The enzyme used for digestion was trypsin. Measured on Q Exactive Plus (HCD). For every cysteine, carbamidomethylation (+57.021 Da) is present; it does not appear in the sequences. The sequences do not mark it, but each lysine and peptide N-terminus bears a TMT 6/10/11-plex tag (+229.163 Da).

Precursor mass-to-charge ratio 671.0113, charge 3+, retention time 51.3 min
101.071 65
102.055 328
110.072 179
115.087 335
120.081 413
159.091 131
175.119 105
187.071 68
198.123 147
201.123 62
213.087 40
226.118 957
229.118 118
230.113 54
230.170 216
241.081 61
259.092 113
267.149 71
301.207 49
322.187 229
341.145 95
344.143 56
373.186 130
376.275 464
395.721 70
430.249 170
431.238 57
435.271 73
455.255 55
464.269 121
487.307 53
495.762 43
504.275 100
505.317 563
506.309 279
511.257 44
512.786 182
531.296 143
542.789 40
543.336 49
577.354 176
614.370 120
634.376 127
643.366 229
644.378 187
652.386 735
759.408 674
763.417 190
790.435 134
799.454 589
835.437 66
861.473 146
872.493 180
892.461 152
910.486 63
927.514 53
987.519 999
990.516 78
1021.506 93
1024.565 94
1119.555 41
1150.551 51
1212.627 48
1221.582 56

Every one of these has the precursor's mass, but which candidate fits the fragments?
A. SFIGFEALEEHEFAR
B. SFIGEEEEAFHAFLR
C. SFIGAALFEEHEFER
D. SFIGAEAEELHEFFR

B, which is SFIGEEEEAFHAFLR. Ion types: b and y; matched: 5 for A, 20 for B, 5 for C and 5 for D.

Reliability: secure
What each peak is:
175.119  y1 +R
435.271  y3 +FL
506.309  y4 +A
643.366  y5 +H
322.187  y5^2+
790.435  y6 +F
395.721  y6^2+
861.473  y7 +A
431.238  y7^2+
990.516  y8 +E
495.762  y8^2+
1119.555  y9 +E
464.269  b2 +SF
577.354  b3 +I
634.376  b4 +G
763.417  b5 +E
892.461  b6 +E
1021.506  b7 +E
1150.551  b8 +E
1221.582  b9 +A
102.055  immonium E
110.072  immonium H
120.081  immonium F
230.170  tag ion